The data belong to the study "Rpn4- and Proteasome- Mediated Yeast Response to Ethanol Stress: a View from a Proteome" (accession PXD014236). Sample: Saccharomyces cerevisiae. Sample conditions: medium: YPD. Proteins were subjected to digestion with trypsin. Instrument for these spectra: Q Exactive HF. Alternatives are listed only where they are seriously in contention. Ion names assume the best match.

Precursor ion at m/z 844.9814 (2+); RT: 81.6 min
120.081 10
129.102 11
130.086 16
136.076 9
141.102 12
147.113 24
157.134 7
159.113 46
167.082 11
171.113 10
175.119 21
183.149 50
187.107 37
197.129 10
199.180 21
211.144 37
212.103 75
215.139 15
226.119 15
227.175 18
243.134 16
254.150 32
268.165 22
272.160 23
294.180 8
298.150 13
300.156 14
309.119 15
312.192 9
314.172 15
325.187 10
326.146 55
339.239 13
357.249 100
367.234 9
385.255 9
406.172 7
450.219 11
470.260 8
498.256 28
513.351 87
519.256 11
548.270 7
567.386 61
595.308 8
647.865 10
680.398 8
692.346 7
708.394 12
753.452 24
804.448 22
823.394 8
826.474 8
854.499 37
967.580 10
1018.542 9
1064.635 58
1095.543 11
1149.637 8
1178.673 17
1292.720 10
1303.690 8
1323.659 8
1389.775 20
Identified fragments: 147.113 is y1, 357.249 is y3, 567.386 is y5, 753.452 is y7, 854.499 is y8, 967.580 is y9, 1064.635 is y10, 1178.673 is y11, 1292.720 is y12, 1389.775 is y13, 187.107 is b2, 129.102 is y1-H2O, 130.086 is y1-NH3, 339.239 is y3-H2O, 159.113 is a2, 254.150 is int ITG-H2O, 272.160 is int ITG, 294.180 is int PIT-H2O, 312.192 is int PIT, 325.187 is int IPN, 326.146 is int PNN, 498.256 is int PITGE, 595.308 is int PITGEP
Ranking: {"SVIPNNPITGEPLPIK": "almost certain"}
PTMs: none
Calculated mass: 1687.9509 Da
Precursor error: -1.6 ppm
Protein: COPII coat assembly protein SEC16 (SEC16, P48415)
Protein positions: 2111-2126
Species: Saccharomyces cerevisiae
Residues the ladder does not order: S1-V2, G10-E11, P12-L13, P14-I15